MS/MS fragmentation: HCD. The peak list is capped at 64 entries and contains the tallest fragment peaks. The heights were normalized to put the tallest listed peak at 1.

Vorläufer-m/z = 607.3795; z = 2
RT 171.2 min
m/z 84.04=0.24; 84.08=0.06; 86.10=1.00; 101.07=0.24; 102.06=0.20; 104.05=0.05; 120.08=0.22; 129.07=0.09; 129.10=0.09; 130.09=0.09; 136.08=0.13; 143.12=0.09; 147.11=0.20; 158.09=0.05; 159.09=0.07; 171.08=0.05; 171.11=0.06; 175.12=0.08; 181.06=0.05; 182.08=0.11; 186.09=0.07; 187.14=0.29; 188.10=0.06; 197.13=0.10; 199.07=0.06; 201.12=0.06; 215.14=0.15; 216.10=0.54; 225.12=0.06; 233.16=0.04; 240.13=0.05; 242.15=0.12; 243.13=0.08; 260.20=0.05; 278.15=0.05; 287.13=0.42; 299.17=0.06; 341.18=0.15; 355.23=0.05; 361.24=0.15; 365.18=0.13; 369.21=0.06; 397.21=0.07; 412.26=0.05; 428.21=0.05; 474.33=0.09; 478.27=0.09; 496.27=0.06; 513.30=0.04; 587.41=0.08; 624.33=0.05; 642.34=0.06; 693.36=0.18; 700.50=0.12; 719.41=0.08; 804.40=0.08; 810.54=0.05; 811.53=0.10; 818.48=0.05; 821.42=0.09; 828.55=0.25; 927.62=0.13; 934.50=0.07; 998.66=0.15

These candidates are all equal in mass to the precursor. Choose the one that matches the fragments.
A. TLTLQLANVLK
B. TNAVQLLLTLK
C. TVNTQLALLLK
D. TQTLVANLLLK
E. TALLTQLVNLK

Candidate B: TNAVQLLLTLK. Matching b and y ions: 3 for A, 11 for B, 3 for C, 2 for D and 2 for E.

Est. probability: 99%
Explained peaks:
mz,ion
84.04,Imm-Q-NH3
84.08,Imm-K-NH3
86.10,Imm-L/I
101.07,Imm-Q
129.10,y1-H2O
130.09,y1-NH3
143.12,int(AV-CO)
147.11,y1
158.09,int(NA-CO)
171.11,int(AV)
186.09,int(NA)
187.14,int(LT-CO)
188.10,a2
197.13,int(LT-H2O)
199.07,b2-NH3
215.14,int(LT)
216.10,b2
242.15,int(QL)
260.20,y2
287.13,b3
299.17,int(AVQ)
355.23,int(QLL)
361.24,y3
412.26,int(AVQL)
474.33,y4
587.41,y5
700.50,y6
810.54,y7-H2O
811.53,y7-NH3
828.55,y7
927.62,y8
998.66,y9